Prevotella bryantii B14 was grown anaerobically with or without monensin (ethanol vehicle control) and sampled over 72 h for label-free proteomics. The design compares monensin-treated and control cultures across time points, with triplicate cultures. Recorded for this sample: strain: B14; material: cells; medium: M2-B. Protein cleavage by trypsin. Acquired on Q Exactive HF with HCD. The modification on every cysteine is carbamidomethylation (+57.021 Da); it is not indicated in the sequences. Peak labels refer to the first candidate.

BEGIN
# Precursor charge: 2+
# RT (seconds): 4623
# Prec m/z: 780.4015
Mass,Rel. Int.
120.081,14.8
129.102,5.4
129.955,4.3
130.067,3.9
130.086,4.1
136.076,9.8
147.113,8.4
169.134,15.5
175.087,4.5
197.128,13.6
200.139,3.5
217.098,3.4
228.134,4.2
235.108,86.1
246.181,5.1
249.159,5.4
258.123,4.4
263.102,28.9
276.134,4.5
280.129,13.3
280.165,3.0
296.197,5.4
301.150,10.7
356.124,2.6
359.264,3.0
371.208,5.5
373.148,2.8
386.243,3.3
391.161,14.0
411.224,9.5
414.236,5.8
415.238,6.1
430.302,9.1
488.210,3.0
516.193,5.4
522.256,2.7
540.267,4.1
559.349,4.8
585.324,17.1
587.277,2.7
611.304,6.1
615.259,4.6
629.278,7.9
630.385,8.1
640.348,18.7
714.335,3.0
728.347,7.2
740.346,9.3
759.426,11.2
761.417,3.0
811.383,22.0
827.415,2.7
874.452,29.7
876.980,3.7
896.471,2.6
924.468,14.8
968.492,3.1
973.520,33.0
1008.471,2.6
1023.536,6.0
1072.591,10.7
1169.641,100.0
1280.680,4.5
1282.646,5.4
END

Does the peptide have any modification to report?
No, none to report.

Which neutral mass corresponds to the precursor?
M = (m/z − 1.00728) × 2 = 1558.788 Da.

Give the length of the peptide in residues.
It has 14 residues.

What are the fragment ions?
  120.081 imm F
  129.102 y1-H2O
  130.086 y1-NH3
  147.113 y1
  169.134 internal PV-CO
  197.128 internal PV
  235.108 a2
  246.181 y2
  263.102 b2
  276.134 internal FQ
  296.197 internal PVV
  359.264 y3
  371.208 y7-H2O++
  373.148 b3-H2O
  391.161 b3
  411.224 internal PVVD
  430.302 y4
  488.210 b4
  540.267 internal PVVDE
  559.349 y5
  585.324 y11++
  587.277 b5
  611.304 internal PVVDEA
  630.385 y6
  640.348 y12-H2O++
  759.426 y7
  874.452 y8
  973.520 y9
  1072.591 y10
  1169.641 y11
  1280.680 y12-NH3

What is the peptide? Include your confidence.
DFQPVVDEAEALVK
Confidence in the match: confident
Alternatives: nothing close

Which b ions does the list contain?
b2, b3, b4 and b5.

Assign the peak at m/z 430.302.
It is y4 at m/z 430.302: the last 4 residues (ALVK), charge 1+.